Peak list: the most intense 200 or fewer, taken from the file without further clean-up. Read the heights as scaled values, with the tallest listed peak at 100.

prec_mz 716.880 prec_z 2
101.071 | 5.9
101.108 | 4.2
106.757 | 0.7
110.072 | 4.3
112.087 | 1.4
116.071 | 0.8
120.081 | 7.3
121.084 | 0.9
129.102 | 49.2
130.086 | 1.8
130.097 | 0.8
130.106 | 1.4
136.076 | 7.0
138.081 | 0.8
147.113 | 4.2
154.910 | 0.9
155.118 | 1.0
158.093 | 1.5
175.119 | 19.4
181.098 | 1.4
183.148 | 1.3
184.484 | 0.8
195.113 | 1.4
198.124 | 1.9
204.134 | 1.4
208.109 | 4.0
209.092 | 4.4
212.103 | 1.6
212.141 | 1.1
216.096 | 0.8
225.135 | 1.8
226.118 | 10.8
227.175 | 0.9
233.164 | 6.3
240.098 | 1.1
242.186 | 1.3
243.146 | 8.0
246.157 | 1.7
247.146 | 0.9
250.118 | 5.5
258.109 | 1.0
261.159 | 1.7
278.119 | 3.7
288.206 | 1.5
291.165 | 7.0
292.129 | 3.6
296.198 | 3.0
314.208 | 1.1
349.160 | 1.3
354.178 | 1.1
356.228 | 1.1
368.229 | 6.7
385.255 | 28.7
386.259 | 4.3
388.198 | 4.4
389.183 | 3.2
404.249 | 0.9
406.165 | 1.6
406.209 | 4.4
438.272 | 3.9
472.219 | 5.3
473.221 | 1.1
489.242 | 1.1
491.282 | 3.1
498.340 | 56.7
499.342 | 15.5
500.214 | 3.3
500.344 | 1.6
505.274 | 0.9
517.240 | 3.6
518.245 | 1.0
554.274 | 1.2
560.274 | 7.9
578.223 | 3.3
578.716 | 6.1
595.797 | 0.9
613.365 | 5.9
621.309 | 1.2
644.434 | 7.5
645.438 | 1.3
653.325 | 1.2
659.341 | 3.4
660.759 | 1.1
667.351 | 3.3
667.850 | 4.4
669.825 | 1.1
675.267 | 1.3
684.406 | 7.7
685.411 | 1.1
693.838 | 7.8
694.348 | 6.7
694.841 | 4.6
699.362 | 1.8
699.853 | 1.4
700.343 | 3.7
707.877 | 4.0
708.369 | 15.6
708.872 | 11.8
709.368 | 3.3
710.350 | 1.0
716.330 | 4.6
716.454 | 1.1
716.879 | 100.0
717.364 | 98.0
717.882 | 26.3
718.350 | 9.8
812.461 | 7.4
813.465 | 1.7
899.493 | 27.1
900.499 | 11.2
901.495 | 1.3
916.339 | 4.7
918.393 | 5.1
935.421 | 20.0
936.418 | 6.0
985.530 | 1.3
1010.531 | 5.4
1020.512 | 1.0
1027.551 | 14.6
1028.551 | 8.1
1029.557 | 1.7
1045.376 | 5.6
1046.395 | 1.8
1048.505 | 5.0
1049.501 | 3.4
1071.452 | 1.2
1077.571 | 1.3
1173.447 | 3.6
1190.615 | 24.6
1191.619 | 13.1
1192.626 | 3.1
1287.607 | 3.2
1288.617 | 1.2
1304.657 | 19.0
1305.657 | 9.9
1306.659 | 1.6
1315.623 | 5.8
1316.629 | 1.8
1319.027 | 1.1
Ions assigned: 101.071 is imm. Q | 101.108 is a1 | 112.087 is imm. R-17 | 136.076 is imm. Y | 158.093 is y1-17 | 175.119 is y1 | 216.096 is int(QS) | 225.135 is b2-18 | 226.118 is b2-17 | 243.146 is b2 | 288.206 is y2 | 292.129 is int(YQ) | 368.229 is y3-17 | 385.255 is y3 | 386.259 is y3 13C | 388.198 is b3-18 | 389.183 is b3-17 | 406.209 is b3 | 498.340 is y4 | 499.342 is y4 13C | 500.344 is y4 13C2 | 505.274 is y9-18^2+ | 517.240 is b4-17 | 518.245 is b4-17 13C | 613.365 is y5 | 684.406 is y6 | 685.411 is y6 13C | 707.877 is p-18^2+ | 708.369 is p-17^2+ | 708.872 is p-17^2+ 13C | 709.368 is p-17^2+ 13C2 | 716.879 is p^2+ | 812.461 is y7 | 813.465 is y7 13C | 899.493 is y8 | 900.499 is y8 13C | 901.495 is y8 13C2 | 918.393 is b8-17 | 935.421 is b8 | 936.418 is b8 13C | 1010.531 is y9-17 | 1020.512 is a9 | 1027.551 is y9 | 1028.551 is y9 13C | 1029.557 is y9 13C2 | 1048.505 is b9 | 1049.501 is b9 13C | 1190.615 is y10 | 1191.619 is y10 13C | 1192.626 is y10 13C2 | 1304.657 is y11 | 1305.657 is y11 13C | 1306.659 is y11 13C2
Top candidate: KNYQSQADIPIR
Chance of being right: 99%
Chemical formula: C62H101N19O20
Theoretical neutral mass: 1431.7470 Da
Intensity explained: 57%
Backbone bonds with an ion: 11 of 11
Species: Homo sapiens
Precursor neutral mass: 1431.745 Da
Order not fixed by the main ion series: none

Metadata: The sample is from Homo sapiens. Conditions of this sample: method: label-free. Protease used: trypsin. Fragmentation | HCD.